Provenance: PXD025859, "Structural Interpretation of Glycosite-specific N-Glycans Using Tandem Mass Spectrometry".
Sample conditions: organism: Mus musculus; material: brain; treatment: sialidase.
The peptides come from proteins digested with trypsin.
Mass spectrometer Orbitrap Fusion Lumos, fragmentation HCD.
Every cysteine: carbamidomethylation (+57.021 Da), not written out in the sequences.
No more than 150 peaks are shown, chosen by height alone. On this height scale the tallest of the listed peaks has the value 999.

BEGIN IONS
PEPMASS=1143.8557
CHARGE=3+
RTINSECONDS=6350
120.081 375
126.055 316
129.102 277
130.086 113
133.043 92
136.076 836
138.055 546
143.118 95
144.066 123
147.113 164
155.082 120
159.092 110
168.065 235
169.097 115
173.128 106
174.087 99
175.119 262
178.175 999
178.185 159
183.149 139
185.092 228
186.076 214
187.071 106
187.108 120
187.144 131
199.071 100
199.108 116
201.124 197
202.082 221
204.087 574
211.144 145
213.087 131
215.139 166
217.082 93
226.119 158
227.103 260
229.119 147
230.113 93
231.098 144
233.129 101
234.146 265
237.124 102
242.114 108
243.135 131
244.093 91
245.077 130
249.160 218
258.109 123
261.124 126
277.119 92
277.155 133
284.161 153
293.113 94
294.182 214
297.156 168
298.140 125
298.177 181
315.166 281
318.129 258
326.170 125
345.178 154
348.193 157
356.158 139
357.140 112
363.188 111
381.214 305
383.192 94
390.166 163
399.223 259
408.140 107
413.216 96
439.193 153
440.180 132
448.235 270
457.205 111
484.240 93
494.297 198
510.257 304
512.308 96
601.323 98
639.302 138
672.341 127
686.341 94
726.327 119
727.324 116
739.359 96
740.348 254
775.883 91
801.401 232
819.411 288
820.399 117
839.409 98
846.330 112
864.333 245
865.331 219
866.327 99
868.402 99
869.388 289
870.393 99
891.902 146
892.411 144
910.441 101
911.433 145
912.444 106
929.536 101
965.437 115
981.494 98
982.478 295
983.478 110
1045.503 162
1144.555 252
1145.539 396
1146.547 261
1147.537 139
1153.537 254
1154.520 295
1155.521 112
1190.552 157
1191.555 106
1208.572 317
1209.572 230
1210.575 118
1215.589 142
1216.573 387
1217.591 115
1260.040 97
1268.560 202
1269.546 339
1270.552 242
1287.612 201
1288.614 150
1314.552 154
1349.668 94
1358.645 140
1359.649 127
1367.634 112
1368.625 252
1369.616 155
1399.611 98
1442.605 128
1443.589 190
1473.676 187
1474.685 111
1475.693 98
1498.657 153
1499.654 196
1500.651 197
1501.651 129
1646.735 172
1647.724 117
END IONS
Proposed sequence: SPLTICFPEYPGSNTYEDAAAYIQ(deam)TQ(deam)FESK, 99%
Modified residues: deamidation on Q24 and deamidation on Q26
Calculated monoisotopic mass: 3428.5282 Da
Intensity explained: 37%
Bond coverage: 21 of 29
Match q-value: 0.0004
From protein: Guanine nucleotide-binding protein G(o) subunit alpha (Gnao1, P18872)
Protein positions: 282-311
Residues whose order the peaks leave open: S1-P2, P8-E9, P11-E17
What each peak is:
120.081: immonium F
129.102: y1-H2O
130.086: y1-NH3
133.043: immonium C(cam)
136.076: immonium Y
147.113: y1
185.092: b2
234.146: y2
242.114: internal PGS
258.109: internal DAA
298.177: b3
345.178: y3-H2O
348.193: internal AYI
356.158: internal PGSN
363.188: y3
381.214: b4-H2O
390.166: internal PEY
399.223: b4
408.140: internal YED
457.205: internal PGSNT
494.297: b5-H2O
510.257: y4
512.308: b5
639.302: y5
672.341: b6
740.348: y6
801.401: b7-H2O
819.411: b7
869.388: y7
870.393: y7 iso1
982.478: y8
983.478: y8 iso1
1045.503: b9
1145.539: y9
1146.547: y9 iso1
1190.552: b10-H2O
1191.555: b10-H2O iso1
1208.572: b10
1209.572: b10 iso1
1210.575: b10 iso2
1216.573: y10
1287.612: y11
1288.614: y11 iso1
1358.645: y12
1359.649: y12 iso1
1473.676: y13
1474.685: y13 iso1
1475.693: y13 iso2